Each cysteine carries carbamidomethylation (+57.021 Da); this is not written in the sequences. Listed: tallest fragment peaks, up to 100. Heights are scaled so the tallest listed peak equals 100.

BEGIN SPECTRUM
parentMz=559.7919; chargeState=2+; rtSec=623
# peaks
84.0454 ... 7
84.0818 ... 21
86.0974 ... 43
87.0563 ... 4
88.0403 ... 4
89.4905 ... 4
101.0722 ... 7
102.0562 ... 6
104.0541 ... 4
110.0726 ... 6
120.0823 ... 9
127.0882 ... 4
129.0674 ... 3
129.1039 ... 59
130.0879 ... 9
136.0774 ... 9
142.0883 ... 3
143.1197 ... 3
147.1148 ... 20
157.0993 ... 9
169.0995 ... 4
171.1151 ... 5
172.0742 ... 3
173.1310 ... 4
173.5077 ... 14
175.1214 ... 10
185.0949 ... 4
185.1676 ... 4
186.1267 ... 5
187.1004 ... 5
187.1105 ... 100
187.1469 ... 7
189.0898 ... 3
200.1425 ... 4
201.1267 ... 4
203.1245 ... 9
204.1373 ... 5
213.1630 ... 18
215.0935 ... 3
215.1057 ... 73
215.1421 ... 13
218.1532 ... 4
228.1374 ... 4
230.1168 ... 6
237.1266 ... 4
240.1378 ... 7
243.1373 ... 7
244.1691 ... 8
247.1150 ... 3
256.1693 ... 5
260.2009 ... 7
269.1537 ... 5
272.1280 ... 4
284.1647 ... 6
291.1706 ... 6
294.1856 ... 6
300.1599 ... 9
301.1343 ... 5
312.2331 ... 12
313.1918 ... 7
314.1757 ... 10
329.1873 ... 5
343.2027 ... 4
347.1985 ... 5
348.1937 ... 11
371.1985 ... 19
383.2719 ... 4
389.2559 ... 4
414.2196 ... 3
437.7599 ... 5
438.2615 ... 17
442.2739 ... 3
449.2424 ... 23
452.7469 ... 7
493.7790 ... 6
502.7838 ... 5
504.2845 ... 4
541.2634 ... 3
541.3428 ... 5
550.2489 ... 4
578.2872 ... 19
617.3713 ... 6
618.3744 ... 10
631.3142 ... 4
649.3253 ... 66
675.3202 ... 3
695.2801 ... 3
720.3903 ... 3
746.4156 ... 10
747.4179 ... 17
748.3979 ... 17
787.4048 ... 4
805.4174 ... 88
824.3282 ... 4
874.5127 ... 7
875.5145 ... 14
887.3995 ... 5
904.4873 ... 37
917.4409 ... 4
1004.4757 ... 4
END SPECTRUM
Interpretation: DVVGVAETGSGK
Confidence in the match: 0.99
PTMs: none | Molecular formula: C46H79N13O19 | Calculated mass: 1117.5615 Da | Error: +6.9 ppm | Explained intensity: 59% | Backbone bonds with an ion: 10 of 11 | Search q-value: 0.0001 | Observed mass: 1117.569 Da
Interpreted peaks: 84.0454: immonium E-H2O, 84.0818: immonium K-NH3, 88.0403: a1, 102.0562: immonium E, 129.1039: y1-H2O, 130.0879: y1-NH3, 143.1197: internal-VA-CO, 147.1148: y1, 157.0993: internal-VG, 171.1151: internal-VA, 186.1267: y2-H2O, 187.1105: a2, 204.1373: y2, 215.1057: b2, 228.1374: internal-GVA, 256.1693: internal-VVG, 291.1706: y3, 300.1599: internal-VAE, 314.1757: b3, 343.2027: a4, 348.1937: y4, 371.1985: b4, 449.2424: y5, 452.7469: y10^2, 578.2872: y6, 631.3142: y7-H2O, 649.3253: y7, 748.3979: y8, 787.4048: y9-H2O, 805.4174: y9, 904.4873: y10

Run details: The sample comes from Saccharomyces cerevisiae. Experimental condition: method: nano C18 LC, Orbitrap Fusion DDA, label-free. For digestion, trypsin was used. Fragmentation: HCD.